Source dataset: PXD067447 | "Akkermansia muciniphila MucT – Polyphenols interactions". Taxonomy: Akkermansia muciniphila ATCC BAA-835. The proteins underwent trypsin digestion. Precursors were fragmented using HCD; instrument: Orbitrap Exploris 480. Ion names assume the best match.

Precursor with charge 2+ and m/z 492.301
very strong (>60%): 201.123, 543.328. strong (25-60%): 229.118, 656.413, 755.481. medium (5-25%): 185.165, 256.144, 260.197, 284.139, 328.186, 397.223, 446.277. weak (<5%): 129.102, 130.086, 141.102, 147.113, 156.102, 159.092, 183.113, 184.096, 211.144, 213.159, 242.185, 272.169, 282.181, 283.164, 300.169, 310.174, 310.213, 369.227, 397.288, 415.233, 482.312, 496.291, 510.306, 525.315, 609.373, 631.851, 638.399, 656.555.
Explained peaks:
  201.123 a2
  543.328 y4
  229.118 b2
  656.413 y5
  755.481 y6
  284.139 internal PW
  397.223 internal IPW
  328.186 b3
  260.197 y2
  185.165 internal LV-28
  446.277 y3
  256.144 internal PW-28
  213.159 internal LV
  147.113 y1
  496.291 internal VIPW
  510.306 internal IPWL
  272.169 y4(2+)
  129.102 y1-18
  525.315 y4-18
  211.144 internal IP
  310.213 internal VIP
  159.092 imm. W
  130.086 y1-17
  242.185 y2-18
  300.169 internal WL
  310.174 b3-18
Possible sequences: {"DLVIPWLK": "probable", "DLVIPWIK": "unlikely"}
Leucine and isoleucine cannot be told apart here.
Elemental formula: C49H78N10O11
Theoretical neutral mass: 982.5852 Da
Explained intensity: 94%
From protein: Abhydrolase family protein (Amuc_1391, B2UKU2)
Observed mass: 982.587 Da
Order not shown by the fragments: D1-L2